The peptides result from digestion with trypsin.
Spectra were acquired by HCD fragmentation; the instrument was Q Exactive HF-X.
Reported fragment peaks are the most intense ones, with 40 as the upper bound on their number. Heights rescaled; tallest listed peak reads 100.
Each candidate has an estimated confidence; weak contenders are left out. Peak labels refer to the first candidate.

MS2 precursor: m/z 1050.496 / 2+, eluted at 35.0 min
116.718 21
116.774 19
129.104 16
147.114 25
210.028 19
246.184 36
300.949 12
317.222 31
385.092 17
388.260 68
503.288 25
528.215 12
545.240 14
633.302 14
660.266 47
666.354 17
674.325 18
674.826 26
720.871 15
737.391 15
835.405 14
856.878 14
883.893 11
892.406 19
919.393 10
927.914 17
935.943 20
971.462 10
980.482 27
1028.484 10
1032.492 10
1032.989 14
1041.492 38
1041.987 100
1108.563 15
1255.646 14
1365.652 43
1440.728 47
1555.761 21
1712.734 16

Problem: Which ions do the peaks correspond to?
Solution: 129.104 -> y1-H2O, 147.114 -> y1, 246.184 -> y2, 317.222 -> y3, 388.260 -> y4, 503.288 -> y5, 528.215 -> b6-NH3, 545.240 -> b6, 660.266 -> b7, 666.354 -> y6, 720.871 -> y13 2+, 737.391 -> y7, 835.405 -> y15 2+, 856.878 -> b16 2+, 919.393 -> b18-NH3 2+, 927.914 -> b18 2+, 935.943 -> y17 2+, 971.462 -> y18 2+, 980.482 -> y9, 1041.492 -> prec-H2O 2+, 1041.987 -> prec-NH3 2+, 1255.646 -> y11, 1440.728 -> y13, 1555.761 -> y14, 1712.734 -> b16

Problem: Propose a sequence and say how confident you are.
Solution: TGASNNN[+0.9840]GQFKNEAYDAAVK
Conf.: high, 99%
Other possibilities: none

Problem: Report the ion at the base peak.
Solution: What appears at m/z 1041.987 is prec-NH3 2+, namely the whole peptide after loss of ammonia.

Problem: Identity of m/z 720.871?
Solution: m/z 720.871 is y13 2+: the last 13 residues (GQFKNEAYDAAVK), charge 2+.

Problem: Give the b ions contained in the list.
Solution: b6, b7, b16 and b18.

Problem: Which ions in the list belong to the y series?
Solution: y1, y2, y3, y4, y5, y6, y7, y9, y11, y13, y14, y15, y17 and y18.